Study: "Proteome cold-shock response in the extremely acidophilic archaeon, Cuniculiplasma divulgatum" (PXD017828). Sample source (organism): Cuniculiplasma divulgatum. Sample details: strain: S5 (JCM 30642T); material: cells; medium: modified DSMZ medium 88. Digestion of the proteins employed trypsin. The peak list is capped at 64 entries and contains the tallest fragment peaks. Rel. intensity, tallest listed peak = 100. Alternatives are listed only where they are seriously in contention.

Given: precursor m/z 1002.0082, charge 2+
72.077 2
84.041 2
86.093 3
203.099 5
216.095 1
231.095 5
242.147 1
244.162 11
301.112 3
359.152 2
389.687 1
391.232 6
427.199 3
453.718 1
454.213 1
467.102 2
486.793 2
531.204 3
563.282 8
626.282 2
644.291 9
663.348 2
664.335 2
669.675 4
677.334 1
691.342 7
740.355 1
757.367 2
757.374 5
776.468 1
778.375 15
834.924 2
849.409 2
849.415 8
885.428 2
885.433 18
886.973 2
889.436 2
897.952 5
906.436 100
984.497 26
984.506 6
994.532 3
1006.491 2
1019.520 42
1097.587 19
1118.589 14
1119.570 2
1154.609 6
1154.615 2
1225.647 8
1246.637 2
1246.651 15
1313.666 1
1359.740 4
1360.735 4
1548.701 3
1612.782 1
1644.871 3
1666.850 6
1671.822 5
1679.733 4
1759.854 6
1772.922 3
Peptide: TEQGDLLQVLGASQGDFPK
Estimated confidence: 0.99
Calculated mass: 2002.0007 Da | Explained intensity: 78% | Measured neutral mass: 2002.002 Da | Residues the ladder does not order: T1-E2, G4-D5, G15-D16, P18-K19
Annotation:
72.077 2 unknown
84.041 2 unknown
86.093 3 unknown
203.099 5 a2+
216.095 1 unknown
231.095 5 b2+
242.147 1 unknown
244.162 11 y2+
301.112 3 int. QGD
359.152 2 b3+
389.687 1 unknown
391.232 6 y3+
427.199 3 unknown
453.718 1 y9++
454.213 1 unknown
467.102 2 unknown
486.793 2 unknown
531.204 3 b5+
563.282 8 y5+
626.282 2 b6-H2O+
644.291 9 b6+
663.348 2 unknown
664.335 2 unknown
669.675 4 unknown
677.334 1 unknown
691.342 7 y6+
740.355 1 b7-NH3+
757.367 2 unknown
757.374 5 b7+
776.468 1 unknown
778.375 15 y7+
834.924 2 unknown
849.409 2 y8+
849.415 8 unknown
885.428 2 unknown
885.433 18 b8+
886.973 2 y17++
889.436 2 unknown
897.952 5 unknown
906.436 100 y9+
984.497 26 b9+
984.506 6 unknown
994.532 3 unknown
1006.491 2 unknown
1019.520 42 y10+
1097.587 19 b10+
1118.589 14 y11+
1119.570 2 unknown
1154.609 6 b11+
1154.615 2 unknown
1225.647 8 b12+
1246.637 2 y12+
1246.651 15 unknown
1313.666 1 unknown
1359.740 4 y13+
1360.735 4 y13+ iso1
1548.701 3 unknown
1612.782 1 b16+
1644.871 3 y16+
1666.850 6 unknown
1671.822 5 unknown
1679.733 4 unknown
1759.854 6 b17+
1772.922 3 y17+